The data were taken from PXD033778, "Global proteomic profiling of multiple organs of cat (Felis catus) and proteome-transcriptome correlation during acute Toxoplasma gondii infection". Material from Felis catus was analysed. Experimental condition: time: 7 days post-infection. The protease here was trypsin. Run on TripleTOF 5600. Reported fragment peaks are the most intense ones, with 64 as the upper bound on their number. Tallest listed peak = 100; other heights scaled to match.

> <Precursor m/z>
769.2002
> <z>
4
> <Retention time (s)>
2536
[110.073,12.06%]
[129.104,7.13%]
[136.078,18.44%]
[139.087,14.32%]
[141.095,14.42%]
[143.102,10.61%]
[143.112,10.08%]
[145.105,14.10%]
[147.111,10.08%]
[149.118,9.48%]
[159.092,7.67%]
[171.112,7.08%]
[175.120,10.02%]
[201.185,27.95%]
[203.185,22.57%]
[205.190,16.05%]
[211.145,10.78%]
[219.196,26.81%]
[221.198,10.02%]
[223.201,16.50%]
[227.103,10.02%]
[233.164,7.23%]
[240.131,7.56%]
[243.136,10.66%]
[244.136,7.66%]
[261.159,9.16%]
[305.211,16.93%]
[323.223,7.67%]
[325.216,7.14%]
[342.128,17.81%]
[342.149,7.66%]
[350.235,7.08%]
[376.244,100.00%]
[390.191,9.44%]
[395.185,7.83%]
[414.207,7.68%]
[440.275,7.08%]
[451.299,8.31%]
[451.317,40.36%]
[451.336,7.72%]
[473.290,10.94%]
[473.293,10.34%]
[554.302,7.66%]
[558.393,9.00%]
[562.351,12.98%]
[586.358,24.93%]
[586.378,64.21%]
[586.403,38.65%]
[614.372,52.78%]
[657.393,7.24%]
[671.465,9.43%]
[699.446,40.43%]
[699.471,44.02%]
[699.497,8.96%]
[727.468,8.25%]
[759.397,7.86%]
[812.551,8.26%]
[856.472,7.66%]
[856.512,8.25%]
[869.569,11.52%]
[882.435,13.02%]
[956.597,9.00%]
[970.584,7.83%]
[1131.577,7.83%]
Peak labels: 451.32 y1, 614.37 y2, 727.47 y3, 856.51 y4, 376.24 b1, 473.29 b2, 586.38 b3, 699.47 b4, 812.55 b5, 869.57 b6, 956.60 b7, 970.58 b13-H2O^2, 558.39 a3, 342.13 int. PED, 136.08 Y immonium, 305.21 cleaved tag
Candidate: [iTRAQ8plex]-APIILGSPEDVK[iTRAQ8plex]EFLEIYK[iTRAQ8plex], secure, 99%
Modifications: an iTRAQ 8-plex tag on the N-terminus, an iTRAQ 8-plex tag on K12 and an iTRAQ 8-plex tag on K19
Precursor error: -5.3 ppm
Matched intensity: 42%
Bond coverage: 11 of 18
Organism: Felis catus
Neutral mass: 3072.772 Da